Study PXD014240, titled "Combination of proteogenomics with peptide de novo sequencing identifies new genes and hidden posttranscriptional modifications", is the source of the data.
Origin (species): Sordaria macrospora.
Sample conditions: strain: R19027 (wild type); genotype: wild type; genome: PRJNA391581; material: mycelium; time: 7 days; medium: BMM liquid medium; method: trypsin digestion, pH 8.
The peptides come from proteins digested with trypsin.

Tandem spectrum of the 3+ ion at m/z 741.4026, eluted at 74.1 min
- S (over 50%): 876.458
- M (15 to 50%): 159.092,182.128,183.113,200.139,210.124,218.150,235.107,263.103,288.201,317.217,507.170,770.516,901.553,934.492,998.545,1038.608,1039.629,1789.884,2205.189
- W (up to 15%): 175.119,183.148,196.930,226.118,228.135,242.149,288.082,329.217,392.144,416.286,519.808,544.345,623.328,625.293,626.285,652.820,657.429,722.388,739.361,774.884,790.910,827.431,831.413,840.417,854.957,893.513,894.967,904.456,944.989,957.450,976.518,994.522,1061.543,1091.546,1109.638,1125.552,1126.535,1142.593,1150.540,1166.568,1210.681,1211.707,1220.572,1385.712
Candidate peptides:
- QVKGDDIANATAHMLLQVVAK (99%)
Formula: C96H164N28O30S
Precursor error: -1.3 ppm
Share of listed intensity explained: 43%
Protein match: Translation initiation factor eIF2B subunit beta (SMACR_05527, A0A8S8ZTR9)
Position in protein: 39-59
Protein's organism: Sordaria macrospora
Observed mass: 2221.186 Da
Order taken from the database: Q1-V2, K3-A8, N9-A10, A20-K21
Annotation:
mz,ion
200.139,a2
210.124,b2-H2O
218.150,y2
228.135,b2
242.149,int(LQ)
288.082,int(GDD)
317.217,y3
329.217,y6^2+
416.286,y4
519.808,y9^2+
544.345,y5
625.293,b6-H2O
626.285,b6-NH3
652.820,b13-NH3^2+
657.429,y6
739.361,b7-NH3
770.516,y7
774.884,b15-NH3^2+
827.431,b8
831.413,b16-NH3^2+
894.967,b17-H2O^2+
901.553,y8
944.989,b18-NH3^2+
994.522,b19-NH3^2+
1038.608,y9
1109.638,y10
1166.568,b12-H2O
1210.681,y11
1789.884,b17-NH3